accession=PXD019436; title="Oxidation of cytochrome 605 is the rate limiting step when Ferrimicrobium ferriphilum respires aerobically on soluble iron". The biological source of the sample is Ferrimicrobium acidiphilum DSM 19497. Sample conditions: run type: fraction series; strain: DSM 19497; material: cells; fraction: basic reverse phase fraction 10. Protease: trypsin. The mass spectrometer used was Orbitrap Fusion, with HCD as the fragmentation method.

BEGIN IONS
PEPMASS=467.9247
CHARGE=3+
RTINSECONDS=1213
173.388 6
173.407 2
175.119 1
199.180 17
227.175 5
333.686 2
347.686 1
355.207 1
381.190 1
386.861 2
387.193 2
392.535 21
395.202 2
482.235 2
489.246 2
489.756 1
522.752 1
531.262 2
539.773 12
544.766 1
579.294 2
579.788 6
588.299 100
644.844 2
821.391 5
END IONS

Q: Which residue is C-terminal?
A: Arginine (R)

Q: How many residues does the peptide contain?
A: 12 residues.

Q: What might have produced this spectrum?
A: LLPTRPNQSGYR [99%]

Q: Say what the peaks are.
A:
* 588.299 = y10^2+
* 392.535 = y10^3+
* 199.180 = a2
* 539.773 = y9^2+
* 579.788 = y10-NH3^2+
* 227.175 = b2
* 821.391 = y7
* 579.294 = y10-H2O^2+
* 489.246 = y8^2+
* 531.262 = y9-NH3^2+
* 644.844 = y11^2+
* 482.235 = y4
* 395.202 = y3
* 175.119 = y1
* 355.207 = int(PTR)